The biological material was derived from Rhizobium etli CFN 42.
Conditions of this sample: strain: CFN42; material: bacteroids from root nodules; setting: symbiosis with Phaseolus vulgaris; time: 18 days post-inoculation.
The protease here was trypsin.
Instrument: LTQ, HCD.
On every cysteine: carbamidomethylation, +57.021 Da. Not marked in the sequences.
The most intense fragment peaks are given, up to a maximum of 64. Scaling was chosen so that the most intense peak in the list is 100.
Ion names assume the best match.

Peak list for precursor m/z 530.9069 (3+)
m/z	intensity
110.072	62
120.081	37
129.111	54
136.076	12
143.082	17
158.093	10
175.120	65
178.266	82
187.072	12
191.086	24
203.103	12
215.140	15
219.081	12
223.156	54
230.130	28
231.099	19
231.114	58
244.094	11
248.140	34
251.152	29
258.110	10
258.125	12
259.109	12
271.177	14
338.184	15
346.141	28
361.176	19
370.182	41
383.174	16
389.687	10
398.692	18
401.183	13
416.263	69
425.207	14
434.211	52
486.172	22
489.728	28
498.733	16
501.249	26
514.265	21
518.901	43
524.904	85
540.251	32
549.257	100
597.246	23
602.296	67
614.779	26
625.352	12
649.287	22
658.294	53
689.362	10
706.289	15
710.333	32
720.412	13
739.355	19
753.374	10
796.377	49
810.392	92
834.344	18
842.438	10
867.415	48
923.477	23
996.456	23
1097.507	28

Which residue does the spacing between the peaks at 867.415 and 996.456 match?
The observed gap, 129.041, agrees with the residue mass of glutamate (E), 129.043.

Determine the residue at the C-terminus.
That is arginine (R).

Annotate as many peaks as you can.
175.120 is y1, 338.184 is y2, 501.249 is y3, 602.296 is y4, 739.355 is y5, 370.182 is y5++, 796.377 is y6, 398.692 is y6++, 867.415 is y7, 434.211 is y7++, 996.456 is y8, 498.733 is y8++, 1097.507 is y9, 549.257 is y9++, 614.779 is y10++, 658.294 is y11++, 158.093 is y1-NH3, 361.176 is y5-H2O++, 389.687 is y6-H2O++, 425.207 is y7-H2O++, 489.728 is y8-H2O++, 540.251 is y9-H2O++, 649.287 is y11-H2O++, 258.125 is b2-H2O, 259.109 is b2-NH3, 346.141 is b3-NH3, 706.289 is b6-H2O, 834.344 is b8-H2O, 248.140 is a2, 524.904 is precursor-H2O+++, 191.086 is int. SM-CO, 203.103 is int. TE-CO, 219.081 is int. SM, 231.099 is int. TE, 258.110 is int. EAG, 110.072 is imm H, 120.081 is imm F, 136.076 is imm Y

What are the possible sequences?
QFSMTEAGHTYYR - firm, 99%

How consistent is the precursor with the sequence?
The m/z should be 530.9050 in theory, so the error is +3.5 ppm.

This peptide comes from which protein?
HTH-type transcriptional regulator TtuA (RHE_CH03630, Q2K451), residues 100 to 112.